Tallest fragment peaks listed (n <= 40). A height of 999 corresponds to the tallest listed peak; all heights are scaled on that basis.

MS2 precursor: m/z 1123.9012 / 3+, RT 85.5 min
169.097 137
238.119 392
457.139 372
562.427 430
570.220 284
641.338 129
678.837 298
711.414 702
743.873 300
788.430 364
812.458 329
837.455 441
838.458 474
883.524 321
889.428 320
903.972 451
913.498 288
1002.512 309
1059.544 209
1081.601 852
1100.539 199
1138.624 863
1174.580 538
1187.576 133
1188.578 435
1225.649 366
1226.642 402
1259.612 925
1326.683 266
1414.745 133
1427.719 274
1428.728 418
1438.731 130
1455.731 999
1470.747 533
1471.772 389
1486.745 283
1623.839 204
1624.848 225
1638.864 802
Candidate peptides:
1. [+42.0106]-EYLSLMAELGEAPVPASVGSTSGPATTPLASAPR (60%)
Fragment matches:
y7 711.41
y8 812.46
y20-H2O^2+ 903.97
y9 913.50
y22-NH3^2+ 1002.51
y11 1081.60
y12 1138.62
y13 1225.65
y13 isotope 1226.64
y14 1326.68
y16 1470.75
y18-H2O 1638.86

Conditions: The sample material stems from Homo sapiens. The study asks how much of the proteome change seen in cell-cycle-arrested human NB4 myeloid leukemia cells reflects arrest-specific stress rather than normal cell cycle regulation. Cells were arrested in G0/G1 by serum starvation, in S phase by hydroxyurea or in G2 by the CDK1 inhibitor RO-3306, in triplicate. Label-free proteomes were compared with each other and with an earlier elutriation dataset. Conditions of this sample: strain: NB4; material: cells; medium: RPMI-1640; method: label-free nanoLC-MS/MS, Q Exactive, Top10 HCD. The peptides result from digestion with trypsin. For these spectra the fragmentation method was HCD.